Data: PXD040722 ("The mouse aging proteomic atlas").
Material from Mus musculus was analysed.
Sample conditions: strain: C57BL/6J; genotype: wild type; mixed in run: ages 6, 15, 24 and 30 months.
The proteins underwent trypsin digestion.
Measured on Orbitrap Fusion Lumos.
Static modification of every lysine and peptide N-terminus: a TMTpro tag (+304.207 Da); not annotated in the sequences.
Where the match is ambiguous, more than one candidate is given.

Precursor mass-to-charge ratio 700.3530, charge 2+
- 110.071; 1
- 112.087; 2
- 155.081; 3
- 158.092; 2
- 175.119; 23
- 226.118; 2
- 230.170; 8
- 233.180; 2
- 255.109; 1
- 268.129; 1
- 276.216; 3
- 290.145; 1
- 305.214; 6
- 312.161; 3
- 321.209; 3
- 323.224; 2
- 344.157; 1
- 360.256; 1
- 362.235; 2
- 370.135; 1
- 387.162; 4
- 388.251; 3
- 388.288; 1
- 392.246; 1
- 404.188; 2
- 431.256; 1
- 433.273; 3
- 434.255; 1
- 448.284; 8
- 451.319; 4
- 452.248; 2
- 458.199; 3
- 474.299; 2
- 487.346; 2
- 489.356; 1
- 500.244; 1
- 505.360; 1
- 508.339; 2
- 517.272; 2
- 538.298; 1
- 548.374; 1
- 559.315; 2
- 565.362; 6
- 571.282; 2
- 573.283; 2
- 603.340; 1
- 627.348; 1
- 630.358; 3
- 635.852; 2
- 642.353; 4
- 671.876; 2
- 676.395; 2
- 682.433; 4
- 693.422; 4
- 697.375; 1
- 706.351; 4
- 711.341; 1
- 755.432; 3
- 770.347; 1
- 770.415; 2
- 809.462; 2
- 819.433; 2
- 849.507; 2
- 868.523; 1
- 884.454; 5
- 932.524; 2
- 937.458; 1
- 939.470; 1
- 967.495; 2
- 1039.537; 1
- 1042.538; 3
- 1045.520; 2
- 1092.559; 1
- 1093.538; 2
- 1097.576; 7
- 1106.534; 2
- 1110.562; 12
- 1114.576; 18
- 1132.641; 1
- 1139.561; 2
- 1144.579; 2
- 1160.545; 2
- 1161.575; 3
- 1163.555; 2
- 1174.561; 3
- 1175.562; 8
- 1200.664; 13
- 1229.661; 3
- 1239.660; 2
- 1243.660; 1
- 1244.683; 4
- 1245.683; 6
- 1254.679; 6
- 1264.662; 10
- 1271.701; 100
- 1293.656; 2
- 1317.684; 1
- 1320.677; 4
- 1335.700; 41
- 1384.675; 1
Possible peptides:
#1 M[Oxidation]NGM[Oxidation]LLNDR [90%]
PTMs: oxidation on M1 and oxidation on M4; Elemental formula: C50[13C]7H99N15[15N]2O19S2; Monoisotopic mass: 1398.6920 Da; Cleavages seen: 6 of 8
Peak annotations: 112.09 -> immonium R-NH3, 158.09 -> y1-NH3, 175.12 -> y1, 290.15 -> y2, 305.21 -> cleaved tag, 387.16 -> y3-NH3, 404.19 -> y3, 452.25 -> b1, 500.24 -> y4-NH3, 517.27 -> y4, 538.30 -> a2, 559.32 -> b3-CH4SO, 630.36 -> y5, 706.35 -> b4-CH4SO, 770.35 -> b4, 770.42 -> y7-CH4SO, 819.43 -> b5-CH4SO, 884.45 -> y8-CH4SO, 932.52 -> b6-CH4SO, 1093.54 -> b7-NH3, 1110.56 -> b7